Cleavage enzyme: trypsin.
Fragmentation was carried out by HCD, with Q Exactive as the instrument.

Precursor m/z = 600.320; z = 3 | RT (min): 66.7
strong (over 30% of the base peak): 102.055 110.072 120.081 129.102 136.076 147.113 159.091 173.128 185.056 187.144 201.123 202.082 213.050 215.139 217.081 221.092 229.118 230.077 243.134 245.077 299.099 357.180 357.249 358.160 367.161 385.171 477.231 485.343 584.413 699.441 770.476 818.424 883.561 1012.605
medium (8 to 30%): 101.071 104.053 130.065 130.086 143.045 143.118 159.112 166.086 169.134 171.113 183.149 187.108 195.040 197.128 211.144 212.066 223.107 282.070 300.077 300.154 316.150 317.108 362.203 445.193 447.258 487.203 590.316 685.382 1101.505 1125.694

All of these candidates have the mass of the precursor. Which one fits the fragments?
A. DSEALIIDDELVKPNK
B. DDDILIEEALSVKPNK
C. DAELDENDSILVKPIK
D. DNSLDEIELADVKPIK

Select D (DNSLDEIELADVKPIK). How many b and y ions does each candidate match? 2 for A, 1 for B, 4 for C and 12 for D.

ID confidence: 99%
Fragment assignments: Imm-E (102.055), y1-H2O (129.102), y1-NH3 (130.086), y1 (147.113), a2 (202.082), b2-H2O (212.066), b2-NH3 (213.050), b2 (230.077), b3-H2O (299.099), int(LAD) (300.154), int(SLD) (316.150), b3 (317.108), y3 (357.249), int(LDE) (358.160), int(SLDE) (445.193), y4 (485.343), int(DEIE) (487.203), y5 (584.413), y12++ (685.382), y6 (699.441), y7 (770.476), y8 (883.561), y9 (1012.605), y10 (1125.694)